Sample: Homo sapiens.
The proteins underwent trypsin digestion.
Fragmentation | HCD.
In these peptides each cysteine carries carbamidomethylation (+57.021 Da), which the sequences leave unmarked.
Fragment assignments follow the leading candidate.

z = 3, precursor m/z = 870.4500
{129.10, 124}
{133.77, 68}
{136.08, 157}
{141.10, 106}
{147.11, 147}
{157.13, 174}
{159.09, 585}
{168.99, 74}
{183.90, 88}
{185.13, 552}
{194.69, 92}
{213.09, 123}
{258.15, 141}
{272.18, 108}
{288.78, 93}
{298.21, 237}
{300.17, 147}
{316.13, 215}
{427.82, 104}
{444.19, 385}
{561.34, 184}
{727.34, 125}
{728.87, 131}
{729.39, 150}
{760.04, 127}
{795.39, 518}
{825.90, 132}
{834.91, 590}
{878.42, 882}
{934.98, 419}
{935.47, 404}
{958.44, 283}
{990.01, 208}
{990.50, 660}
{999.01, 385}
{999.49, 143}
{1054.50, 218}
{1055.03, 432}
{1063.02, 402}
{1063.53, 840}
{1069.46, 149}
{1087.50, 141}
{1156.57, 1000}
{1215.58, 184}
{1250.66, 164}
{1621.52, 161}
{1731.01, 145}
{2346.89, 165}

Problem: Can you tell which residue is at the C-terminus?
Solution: Lysine, K.

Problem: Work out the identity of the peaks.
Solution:
129.10 → y1-H2O
136.08 → imm. Y
147.11 → y1
157.13 → a2
159.09 → imm. W
185.13 → b2
213.09 → int. PD
258.15 → y2-H2O
272.18 → int. IW-CO
298.21 → b3
300.17 → int. IW
316.13 → int. WE
444.19 → int. WEQ
728.87 → y12^2
795.39 → y7
825.90 → y14-H2O^2
834.91 → y14^2
878.42 → y15^2
934.98 → y16^2
958.44 → y8
990.01 → y17-H2O^2
990.50 → y17-NH3^2
999.01 → y17^2
1054.50 → y18-H2O^2
1063.53 → y18^2
1087.50 → y9
1156.57 → y19^2
1215.58 → y10

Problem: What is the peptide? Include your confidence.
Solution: LAIWEQLSPDIKQQ(+0.98)YGEGYIEK (95%)

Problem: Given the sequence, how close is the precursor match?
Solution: The mass error is +8.5 ppm, as the calculated m/z is 870.4426.